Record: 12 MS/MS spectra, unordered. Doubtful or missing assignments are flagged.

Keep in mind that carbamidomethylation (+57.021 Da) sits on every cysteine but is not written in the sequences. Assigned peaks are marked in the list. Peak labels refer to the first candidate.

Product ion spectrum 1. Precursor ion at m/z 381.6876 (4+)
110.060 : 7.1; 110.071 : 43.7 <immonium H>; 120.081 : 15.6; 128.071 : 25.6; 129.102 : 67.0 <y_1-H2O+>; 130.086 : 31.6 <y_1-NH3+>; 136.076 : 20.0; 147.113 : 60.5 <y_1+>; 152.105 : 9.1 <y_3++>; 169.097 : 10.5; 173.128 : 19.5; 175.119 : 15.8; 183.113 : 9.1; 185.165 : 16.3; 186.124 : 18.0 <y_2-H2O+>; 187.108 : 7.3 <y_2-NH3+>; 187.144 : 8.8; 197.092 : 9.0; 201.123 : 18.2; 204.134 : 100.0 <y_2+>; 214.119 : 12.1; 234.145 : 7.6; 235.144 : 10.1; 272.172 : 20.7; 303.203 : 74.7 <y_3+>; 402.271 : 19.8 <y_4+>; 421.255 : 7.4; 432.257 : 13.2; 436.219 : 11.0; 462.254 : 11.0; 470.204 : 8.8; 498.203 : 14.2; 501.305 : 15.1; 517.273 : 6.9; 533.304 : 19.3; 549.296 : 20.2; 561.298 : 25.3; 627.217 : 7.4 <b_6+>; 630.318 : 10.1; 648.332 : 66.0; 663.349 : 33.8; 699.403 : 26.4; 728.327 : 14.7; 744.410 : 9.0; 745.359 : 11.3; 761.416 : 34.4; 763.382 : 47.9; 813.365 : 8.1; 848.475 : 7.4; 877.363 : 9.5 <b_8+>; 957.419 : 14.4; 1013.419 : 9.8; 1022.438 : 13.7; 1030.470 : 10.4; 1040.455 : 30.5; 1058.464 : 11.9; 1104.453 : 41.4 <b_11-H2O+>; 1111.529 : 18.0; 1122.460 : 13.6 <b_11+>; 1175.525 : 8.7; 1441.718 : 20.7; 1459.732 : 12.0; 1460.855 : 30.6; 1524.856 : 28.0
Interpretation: (+42.01)-MSGGDHIHSGTVVGK
Reliability: low

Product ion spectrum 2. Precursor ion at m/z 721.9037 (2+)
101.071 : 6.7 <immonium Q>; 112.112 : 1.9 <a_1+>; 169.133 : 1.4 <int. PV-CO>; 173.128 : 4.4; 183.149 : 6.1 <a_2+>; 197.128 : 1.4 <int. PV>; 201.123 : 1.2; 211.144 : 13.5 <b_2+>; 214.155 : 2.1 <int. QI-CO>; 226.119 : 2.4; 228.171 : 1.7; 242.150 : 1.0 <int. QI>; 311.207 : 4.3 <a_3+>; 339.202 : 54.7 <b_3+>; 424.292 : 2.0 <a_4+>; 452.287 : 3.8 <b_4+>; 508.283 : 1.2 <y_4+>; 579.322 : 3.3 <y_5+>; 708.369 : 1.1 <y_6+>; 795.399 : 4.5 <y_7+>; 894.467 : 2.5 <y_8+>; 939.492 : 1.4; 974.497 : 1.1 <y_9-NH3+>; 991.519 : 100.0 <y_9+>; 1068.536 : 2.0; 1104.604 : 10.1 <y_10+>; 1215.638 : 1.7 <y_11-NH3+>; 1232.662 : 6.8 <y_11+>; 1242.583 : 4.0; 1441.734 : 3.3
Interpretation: (+26.02)-IAQIPVSEAYLGR
Reliability: high
Bonds covered: 8 of 12
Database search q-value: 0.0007

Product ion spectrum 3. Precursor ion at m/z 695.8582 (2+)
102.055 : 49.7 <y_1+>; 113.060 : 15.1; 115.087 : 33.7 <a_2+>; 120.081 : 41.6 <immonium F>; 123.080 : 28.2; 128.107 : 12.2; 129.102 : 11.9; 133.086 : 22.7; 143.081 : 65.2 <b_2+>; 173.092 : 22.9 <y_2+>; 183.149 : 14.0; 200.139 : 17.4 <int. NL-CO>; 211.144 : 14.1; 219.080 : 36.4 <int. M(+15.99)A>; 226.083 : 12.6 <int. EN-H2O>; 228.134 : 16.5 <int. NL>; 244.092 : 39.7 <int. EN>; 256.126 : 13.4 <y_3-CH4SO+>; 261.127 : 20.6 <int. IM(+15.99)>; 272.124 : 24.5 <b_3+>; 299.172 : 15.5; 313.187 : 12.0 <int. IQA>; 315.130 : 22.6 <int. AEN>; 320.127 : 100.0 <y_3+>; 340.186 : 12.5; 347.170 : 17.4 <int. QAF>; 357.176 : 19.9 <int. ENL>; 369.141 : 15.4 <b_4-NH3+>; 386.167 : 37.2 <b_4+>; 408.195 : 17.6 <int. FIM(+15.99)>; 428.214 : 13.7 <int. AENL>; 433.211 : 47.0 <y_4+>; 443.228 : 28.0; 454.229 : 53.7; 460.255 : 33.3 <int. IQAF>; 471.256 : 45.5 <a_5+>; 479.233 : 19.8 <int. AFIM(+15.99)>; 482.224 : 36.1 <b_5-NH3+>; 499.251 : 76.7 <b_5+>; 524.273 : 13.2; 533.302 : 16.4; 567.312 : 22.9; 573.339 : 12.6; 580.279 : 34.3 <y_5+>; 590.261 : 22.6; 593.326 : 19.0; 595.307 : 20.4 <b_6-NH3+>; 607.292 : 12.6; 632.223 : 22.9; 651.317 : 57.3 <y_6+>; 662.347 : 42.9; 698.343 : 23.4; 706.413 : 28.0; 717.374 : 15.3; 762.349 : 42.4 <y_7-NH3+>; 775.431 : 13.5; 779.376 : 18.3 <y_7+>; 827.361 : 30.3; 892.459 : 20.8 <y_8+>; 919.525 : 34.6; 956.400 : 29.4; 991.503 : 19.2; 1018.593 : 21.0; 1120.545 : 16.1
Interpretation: AAENLIQAFIM(+15.99)AT(-18.01)
Reliability: high
Bonds covered: 11 of 12
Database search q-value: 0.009

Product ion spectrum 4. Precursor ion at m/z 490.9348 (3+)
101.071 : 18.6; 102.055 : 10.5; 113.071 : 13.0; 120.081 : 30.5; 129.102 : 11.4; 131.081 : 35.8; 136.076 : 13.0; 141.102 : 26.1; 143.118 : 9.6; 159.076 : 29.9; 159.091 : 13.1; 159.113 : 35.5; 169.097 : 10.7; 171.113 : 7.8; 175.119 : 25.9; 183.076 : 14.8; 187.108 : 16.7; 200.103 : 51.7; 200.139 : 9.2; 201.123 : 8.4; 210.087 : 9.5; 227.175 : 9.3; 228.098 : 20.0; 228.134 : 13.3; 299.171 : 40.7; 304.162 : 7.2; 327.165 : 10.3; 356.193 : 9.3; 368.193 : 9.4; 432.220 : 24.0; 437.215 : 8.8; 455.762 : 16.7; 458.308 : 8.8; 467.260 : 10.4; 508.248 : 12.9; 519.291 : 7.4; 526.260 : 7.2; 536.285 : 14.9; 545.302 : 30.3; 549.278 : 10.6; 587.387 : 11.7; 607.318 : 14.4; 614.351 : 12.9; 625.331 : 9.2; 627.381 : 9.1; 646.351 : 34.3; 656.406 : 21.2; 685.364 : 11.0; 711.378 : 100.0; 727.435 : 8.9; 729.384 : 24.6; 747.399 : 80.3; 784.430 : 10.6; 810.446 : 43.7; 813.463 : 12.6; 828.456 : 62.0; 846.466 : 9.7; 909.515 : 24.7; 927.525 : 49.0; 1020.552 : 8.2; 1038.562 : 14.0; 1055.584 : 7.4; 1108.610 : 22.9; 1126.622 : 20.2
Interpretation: not identified

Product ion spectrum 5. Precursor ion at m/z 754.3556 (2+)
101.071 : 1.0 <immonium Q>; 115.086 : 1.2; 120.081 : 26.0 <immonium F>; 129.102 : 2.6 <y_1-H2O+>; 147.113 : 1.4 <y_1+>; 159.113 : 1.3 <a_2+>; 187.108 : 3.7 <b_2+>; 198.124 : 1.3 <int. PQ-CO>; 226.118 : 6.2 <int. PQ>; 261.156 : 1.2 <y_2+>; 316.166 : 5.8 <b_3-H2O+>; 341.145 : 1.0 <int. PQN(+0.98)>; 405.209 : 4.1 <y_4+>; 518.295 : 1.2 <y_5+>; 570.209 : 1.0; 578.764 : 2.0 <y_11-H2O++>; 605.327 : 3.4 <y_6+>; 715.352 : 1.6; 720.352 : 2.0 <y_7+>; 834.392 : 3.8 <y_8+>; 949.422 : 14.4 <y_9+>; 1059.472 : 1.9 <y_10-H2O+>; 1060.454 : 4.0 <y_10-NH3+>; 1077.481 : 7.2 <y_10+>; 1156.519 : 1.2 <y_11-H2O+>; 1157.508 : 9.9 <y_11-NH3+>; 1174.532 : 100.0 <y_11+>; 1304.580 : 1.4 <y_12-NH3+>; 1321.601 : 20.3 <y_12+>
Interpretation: VSFPQN(+0.98)NDSLGSNK
Reliability: high
Runners-up: VSFPQNN(+0.98)DSLGSNK, very low
Bonds covered: 11 of 13
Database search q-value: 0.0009

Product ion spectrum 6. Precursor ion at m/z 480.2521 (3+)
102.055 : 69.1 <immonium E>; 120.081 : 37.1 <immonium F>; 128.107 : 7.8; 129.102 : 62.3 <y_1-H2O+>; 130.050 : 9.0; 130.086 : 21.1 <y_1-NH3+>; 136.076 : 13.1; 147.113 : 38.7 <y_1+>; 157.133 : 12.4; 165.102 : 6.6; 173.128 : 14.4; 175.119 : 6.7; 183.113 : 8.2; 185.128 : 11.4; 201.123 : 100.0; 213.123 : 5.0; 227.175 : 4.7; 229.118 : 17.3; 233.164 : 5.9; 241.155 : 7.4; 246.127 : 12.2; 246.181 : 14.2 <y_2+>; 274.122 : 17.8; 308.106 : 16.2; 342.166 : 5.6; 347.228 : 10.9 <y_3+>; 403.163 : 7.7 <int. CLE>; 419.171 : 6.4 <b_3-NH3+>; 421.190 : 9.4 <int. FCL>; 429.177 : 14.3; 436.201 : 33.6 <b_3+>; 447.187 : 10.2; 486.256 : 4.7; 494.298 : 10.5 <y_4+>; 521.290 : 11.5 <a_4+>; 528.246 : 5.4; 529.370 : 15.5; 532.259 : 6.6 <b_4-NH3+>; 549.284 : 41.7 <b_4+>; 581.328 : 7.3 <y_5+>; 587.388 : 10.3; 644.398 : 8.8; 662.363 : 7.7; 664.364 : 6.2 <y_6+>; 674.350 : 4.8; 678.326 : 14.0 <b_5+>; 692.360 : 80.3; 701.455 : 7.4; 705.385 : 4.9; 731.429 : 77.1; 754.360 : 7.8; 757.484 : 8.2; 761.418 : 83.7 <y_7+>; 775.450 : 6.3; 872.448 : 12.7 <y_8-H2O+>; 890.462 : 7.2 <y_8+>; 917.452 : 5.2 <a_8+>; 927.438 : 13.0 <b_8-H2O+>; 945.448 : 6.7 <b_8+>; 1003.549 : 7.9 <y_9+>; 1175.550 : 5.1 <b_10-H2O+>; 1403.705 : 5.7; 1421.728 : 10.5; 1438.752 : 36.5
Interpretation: KFCLEPT(-18.01)SFTVK
Reliability: high
Bonds covered: 9 of 11
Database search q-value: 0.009

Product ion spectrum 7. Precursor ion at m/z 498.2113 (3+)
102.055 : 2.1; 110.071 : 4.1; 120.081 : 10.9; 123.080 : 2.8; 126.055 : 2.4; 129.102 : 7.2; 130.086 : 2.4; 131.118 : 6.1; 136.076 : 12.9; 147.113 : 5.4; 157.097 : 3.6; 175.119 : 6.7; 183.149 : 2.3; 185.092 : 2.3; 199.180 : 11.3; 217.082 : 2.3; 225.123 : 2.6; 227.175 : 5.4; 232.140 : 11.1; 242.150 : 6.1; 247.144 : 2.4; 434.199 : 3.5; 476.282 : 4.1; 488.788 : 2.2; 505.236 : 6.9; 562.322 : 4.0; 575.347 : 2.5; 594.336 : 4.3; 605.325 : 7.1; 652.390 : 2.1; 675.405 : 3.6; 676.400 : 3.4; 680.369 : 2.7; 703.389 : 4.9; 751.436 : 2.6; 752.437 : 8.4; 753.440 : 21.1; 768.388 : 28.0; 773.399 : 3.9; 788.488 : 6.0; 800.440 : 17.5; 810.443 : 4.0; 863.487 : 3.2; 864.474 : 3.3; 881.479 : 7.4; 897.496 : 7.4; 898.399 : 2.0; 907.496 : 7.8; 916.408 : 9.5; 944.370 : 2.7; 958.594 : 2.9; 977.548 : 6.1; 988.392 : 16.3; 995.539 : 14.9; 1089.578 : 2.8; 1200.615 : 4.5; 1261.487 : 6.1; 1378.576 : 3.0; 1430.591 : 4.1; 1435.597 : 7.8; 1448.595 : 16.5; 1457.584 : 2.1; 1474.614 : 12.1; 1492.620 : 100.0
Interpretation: unassigned

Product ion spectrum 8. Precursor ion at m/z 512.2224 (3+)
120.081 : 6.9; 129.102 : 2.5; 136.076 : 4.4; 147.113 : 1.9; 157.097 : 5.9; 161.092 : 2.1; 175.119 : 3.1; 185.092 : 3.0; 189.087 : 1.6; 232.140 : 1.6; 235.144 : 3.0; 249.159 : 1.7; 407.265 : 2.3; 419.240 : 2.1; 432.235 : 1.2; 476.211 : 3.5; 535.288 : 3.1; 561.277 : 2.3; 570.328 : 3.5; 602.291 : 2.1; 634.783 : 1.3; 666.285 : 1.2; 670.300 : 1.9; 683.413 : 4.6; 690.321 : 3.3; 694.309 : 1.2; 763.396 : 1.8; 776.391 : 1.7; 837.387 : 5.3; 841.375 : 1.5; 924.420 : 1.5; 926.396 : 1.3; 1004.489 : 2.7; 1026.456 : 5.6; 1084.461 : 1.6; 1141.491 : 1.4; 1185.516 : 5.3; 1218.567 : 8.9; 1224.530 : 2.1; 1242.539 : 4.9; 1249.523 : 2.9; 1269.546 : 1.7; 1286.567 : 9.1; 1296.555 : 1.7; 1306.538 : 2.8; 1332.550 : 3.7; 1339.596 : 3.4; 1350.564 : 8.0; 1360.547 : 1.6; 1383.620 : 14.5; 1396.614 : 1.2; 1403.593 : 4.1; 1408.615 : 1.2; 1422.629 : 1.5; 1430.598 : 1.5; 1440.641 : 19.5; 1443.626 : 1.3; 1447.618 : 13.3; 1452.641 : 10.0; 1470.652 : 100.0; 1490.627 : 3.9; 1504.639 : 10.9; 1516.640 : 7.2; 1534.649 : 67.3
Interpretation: no peptide assigned

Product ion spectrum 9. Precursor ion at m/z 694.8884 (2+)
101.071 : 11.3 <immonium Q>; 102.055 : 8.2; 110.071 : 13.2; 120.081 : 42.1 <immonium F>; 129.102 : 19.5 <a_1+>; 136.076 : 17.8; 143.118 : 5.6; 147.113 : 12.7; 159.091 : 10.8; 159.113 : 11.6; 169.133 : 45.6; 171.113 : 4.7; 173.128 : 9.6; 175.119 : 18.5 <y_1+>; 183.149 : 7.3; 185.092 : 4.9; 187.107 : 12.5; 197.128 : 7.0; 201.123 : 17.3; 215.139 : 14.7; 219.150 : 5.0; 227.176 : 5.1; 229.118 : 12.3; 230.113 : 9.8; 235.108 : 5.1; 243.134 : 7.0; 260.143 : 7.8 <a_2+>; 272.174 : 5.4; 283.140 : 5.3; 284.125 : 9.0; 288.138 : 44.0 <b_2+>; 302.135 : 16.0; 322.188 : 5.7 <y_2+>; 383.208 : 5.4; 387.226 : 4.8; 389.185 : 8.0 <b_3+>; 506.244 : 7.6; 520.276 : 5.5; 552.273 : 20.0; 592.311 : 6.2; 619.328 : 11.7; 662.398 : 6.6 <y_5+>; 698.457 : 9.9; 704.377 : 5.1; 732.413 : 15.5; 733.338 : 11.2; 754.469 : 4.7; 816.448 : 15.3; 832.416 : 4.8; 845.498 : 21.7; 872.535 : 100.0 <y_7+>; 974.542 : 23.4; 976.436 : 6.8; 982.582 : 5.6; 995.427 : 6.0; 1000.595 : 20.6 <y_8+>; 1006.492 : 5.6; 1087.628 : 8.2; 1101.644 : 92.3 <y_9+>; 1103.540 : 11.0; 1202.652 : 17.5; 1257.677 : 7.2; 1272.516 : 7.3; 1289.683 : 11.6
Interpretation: (+43.01)-IMTQPINLIFR
Reliability: very low

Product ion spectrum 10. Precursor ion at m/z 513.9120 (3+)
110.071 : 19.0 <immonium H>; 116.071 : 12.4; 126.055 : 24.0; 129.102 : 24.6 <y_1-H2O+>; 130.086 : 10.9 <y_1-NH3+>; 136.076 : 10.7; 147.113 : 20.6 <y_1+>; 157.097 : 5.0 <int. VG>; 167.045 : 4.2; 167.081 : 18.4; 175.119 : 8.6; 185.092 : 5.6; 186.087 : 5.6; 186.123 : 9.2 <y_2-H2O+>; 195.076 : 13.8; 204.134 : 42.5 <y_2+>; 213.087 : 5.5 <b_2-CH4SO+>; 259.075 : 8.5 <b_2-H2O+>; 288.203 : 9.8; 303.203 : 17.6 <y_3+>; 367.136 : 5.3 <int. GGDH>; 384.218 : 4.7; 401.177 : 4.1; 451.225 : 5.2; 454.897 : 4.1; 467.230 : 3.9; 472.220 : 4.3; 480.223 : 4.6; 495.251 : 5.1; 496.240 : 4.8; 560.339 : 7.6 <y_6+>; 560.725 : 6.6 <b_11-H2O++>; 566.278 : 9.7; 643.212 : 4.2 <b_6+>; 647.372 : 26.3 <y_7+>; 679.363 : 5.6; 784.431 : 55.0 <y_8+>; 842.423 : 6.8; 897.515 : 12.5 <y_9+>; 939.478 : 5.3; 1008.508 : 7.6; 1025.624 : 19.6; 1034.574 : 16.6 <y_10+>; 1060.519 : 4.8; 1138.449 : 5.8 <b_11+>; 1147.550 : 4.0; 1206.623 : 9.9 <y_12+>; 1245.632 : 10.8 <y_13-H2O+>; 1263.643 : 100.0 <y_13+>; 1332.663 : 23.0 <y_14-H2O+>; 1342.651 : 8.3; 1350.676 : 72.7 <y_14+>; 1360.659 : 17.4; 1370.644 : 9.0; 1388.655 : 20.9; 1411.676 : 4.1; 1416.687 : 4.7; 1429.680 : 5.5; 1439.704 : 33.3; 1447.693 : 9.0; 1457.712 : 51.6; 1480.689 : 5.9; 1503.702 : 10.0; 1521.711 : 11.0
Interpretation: (+42.01)-M(+15.99)SGGDHIHSGTVVGK
Reliability: high
Bonds covered: 12 of 14
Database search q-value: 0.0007

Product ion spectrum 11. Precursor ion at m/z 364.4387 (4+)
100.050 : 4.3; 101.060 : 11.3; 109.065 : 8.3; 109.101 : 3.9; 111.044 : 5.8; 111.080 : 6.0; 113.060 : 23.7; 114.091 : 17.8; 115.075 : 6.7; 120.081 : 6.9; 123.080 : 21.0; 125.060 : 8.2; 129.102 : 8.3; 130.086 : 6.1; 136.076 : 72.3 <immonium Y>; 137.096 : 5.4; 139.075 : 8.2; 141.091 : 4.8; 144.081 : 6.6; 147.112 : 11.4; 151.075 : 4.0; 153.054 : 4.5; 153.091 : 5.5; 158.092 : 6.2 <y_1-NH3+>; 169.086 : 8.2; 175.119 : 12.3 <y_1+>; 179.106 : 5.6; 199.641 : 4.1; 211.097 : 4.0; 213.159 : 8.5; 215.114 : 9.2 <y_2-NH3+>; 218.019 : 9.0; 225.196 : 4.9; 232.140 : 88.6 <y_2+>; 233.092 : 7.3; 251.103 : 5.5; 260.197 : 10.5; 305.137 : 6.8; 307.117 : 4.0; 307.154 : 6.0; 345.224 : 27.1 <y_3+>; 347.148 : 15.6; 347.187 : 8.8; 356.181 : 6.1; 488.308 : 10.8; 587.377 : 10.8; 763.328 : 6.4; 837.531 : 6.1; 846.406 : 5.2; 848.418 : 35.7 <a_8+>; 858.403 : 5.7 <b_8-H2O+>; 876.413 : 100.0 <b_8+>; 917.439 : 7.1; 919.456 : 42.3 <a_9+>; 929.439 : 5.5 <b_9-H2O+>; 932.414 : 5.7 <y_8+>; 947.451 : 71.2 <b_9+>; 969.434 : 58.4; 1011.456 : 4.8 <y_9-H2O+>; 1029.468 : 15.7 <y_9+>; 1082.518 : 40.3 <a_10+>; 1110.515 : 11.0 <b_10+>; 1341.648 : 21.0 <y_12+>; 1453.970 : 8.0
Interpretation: IAQIPVSEAYLGR plus a calcium ion in place of two protons (+37.947 Da), site not determined
Reliability: high

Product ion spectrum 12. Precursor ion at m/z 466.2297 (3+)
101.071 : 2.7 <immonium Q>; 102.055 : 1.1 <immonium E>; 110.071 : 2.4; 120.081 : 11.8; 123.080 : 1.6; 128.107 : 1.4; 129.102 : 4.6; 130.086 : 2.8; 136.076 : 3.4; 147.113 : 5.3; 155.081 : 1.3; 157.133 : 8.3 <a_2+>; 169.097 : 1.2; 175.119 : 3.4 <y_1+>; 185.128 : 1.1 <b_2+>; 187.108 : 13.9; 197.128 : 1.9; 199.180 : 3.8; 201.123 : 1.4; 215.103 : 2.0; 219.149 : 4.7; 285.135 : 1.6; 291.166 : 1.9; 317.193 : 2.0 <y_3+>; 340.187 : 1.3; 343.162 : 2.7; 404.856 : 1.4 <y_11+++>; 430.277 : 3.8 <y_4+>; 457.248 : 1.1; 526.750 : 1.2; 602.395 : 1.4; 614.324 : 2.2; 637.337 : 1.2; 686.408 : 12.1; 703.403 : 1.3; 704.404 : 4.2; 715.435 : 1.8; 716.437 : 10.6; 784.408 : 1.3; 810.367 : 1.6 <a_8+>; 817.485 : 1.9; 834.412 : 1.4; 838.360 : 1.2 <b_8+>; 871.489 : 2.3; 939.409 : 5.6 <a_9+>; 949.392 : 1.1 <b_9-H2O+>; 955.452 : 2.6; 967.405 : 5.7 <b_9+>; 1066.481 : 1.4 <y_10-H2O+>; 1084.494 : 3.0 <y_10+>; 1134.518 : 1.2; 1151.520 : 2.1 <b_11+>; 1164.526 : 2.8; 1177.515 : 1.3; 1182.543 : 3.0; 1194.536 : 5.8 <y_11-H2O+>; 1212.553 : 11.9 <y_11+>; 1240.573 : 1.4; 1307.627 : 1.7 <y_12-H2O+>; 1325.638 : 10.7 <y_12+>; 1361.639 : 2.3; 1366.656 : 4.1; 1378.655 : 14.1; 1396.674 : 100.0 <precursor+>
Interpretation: ALQESLASELAAR + a calcium ion in place of two protons (+37.947 Da) (site open)
Reliability: high

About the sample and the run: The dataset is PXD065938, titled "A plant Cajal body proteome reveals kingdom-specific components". Material from Nicotiana benthamiana was analysed. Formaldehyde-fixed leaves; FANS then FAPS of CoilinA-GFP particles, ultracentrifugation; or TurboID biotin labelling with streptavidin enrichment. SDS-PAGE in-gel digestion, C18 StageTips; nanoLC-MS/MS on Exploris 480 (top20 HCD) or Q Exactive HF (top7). Cleaved with trypsin. Charge deconvolution was applied to those fragments whose charge was readable.